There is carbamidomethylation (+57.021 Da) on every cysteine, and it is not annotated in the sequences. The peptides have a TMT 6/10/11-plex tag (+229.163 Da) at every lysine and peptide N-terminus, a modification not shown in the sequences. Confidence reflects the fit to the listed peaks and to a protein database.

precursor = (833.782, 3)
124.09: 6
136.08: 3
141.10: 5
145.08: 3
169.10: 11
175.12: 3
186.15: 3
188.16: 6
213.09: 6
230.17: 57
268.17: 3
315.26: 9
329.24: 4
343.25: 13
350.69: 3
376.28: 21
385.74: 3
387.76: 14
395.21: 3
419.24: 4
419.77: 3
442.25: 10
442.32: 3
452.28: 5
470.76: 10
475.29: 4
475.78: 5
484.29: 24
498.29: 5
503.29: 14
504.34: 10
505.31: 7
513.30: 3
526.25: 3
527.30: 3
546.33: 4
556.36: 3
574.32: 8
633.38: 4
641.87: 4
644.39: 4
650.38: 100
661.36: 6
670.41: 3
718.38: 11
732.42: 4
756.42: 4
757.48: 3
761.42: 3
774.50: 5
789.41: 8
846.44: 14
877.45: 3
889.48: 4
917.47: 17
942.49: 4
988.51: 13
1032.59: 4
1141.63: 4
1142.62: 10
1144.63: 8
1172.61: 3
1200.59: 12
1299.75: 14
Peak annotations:
y1 +K	376.28
y2 +E	505.31
y4 +IR	774.50
y4++	387.76
y5++ +E	452.28
y6 +E	1032.59
y9 +PAV	1299.75
y9++	650.38
y11++ +PD	756.42
b1 +L	343.25
b2 +C	503.29
b3 +A	574.32
b4 +S	661.36
b5 +G	718.38
b6 +A	789.41
b7 +G	846.44
b8 +A	917.47
b9 +A	988.51
b11 +PD	1200.59
y3-NH3	644.39
y4-NH3	757.48
y9-NH3++	641.87
a1	315.26
a2	475.29
a3	546.33
a6	761.42
a8	889.48
AP-CO internal	141.10
AP internal	169.10
PD internal	213.09
PAV internal	268.17
PAVEE internal	526.25
cleaved tag	230.17
Suggested sequence: LCASGAGAAPDPAVEEIREK
Assignment confidence: 99%
PTMs: only the fixed ones; Bonds covered: 15 of 19; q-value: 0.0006; Protein: Cytosolic Fe-S cluster assembly factor NUBP1 (Nubp1, Q9R060); Measured neutral mass: 2498.324 Da; Order not shown by the fragments: P10-D11, P12-V14, I17-R18

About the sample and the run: The analysed material came from Mus musculus. Enzyme: trypsin. Which instrument and fragmentation? Q Exactive and HCD.